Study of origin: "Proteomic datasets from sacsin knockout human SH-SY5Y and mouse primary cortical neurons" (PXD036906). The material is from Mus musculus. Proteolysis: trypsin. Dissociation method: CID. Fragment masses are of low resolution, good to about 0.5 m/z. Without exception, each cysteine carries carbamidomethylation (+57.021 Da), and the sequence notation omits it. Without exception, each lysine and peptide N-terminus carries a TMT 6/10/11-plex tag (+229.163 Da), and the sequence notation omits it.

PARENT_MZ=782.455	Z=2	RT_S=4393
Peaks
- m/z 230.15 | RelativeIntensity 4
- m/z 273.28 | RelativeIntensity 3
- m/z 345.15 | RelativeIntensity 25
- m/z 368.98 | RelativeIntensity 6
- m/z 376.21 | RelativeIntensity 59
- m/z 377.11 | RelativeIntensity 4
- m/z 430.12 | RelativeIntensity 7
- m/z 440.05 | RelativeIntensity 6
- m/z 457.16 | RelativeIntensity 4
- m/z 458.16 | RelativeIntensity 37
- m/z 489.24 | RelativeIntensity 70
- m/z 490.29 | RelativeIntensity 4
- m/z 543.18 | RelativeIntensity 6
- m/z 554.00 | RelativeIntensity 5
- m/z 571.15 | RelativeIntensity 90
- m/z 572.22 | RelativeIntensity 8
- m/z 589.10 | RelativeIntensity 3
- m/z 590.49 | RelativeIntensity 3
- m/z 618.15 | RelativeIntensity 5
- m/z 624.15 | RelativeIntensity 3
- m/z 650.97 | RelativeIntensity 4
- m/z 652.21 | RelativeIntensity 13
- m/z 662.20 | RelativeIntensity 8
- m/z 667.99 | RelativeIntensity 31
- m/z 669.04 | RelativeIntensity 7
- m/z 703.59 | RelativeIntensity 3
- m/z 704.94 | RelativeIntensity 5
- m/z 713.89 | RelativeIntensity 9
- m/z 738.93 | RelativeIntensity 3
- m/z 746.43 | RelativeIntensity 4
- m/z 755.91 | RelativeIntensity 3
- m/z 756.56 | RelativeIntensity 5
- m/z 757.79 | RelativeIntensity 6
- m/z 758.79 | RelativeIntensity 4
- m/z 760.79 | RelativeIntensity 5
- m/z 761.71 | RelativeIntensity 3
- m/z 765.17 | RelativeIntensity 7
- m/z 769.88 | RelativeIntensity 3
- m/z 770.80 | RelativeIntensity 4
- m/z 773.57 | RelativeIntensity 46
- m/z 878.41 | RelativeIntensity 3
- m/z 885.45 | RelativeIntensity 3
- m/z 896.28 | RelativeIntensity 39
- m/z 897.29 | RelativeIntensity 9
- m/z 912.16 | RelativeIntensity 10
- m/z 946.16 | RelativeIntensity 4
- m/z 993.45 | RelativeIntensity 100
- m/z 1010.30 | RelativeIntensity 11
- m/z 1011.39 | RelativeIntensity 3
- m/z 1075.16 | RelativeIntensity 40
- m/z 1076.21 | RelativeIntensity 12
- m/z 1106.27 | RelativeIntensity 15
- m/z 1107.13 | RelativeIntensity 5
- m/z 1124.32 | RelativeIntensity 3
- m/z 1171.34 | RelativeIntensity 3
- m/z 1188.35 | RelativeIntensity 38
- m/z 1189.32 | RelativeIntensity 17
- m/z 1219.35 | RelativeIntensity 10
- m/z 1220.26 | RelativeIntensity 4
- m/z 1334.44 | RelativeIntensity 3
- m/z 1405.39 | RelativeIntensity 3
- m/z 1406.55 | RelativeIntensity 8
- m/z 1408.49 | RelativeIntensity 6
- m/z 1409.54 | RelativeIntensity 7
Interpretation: DILPDYELK (confident, 99%)
Monoisotopic mass: 1562.8962 Da; Explained intensity: 80%; Backbone bonds with an ion: 7 of 8; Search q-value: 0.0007; Protein: Gamma-aminobutyric acid type B receptor subunit 1 (Gabbr1, Q9WV18); Taxon: Mus musculus; Observed mass: 1562.895 Da; Residues the ladder does not order: D5-Y6
Annotated peaks: y6 (993.45); b3 (571.15); y2 (489.24); y1 (376.21); precursor-H2O++ (773.57); b7 (1075.16); y5 (896.28); b8 (1188.35); b2 (458.16); b4 (667.99); b1 (345.15); b8 isotope (1189.32); y7 (1106.27); b7 isotope (1076.21); y8 (1219.35); y5 isotope (897.29); b3 isotope (572.22); b4 isotope (669.04); a2 (430.12); b5-H2O (765.17); a3 (543.18); b2-H2O (440.05); y3 (618.15); y7 isotope (1107.13); b6 (946.16); y1 isotope (377.11); y2 isotope (490.29); y8 isotope (1220.26); y5-H2O (878.41)